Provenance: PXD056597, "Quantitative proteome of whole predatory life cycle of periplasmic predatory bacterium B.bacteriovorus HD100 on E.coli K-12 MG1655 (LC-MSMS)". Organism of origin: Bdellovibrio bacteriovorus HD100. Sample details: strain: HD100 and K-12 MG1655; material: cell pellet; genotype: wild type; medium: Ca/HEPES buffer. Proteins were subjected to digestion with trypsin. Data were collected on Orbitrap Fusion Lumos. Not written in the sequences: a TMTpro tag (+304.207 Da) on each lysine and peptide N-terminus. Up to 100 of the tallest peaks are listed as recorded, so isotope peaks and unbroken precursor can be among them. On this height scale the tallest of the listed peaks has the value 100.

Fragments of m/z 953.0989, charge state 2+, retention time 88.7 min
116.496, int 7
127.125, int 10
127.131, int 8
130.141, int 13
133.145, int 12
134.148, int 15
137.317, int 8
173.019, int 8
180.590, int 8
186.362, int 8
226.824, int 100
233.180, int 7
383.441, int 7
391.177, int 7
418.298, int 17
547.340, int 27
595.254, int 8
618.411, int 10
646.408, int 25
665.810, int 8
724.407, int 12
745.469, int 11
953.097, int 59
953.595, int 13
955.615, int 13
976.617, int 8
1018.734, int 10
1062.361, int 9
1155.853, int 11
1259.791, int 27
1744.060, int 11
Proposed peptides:
- IEVPVLIISGEK 90%
Modifications: only the fixed ones
Precursor mass error: -0.6 ppm
Bond coverage: 5 of 11
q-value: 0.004
Source protein: Hydrolase, alpha/beta fold family (pcbD, Q6MRP5)
Position in protein: 228-239
Protein's organism: Bdellovibrio bacteriovorus
Residues whose order the peaks leave open: P4-L6, S9-K12
Identified fragments:
953.097	parent(2+)
547.340	b2
1259.791	y9
646.408	b3
418.298	b1
134.148	reporter ion
130.141	reporter ion
953.595	parent(2+) M+1
955.615	b6
133.145	reporter ion
724.407	y4
618.411	a3
127.125	reporter ion
127.131	reporter ion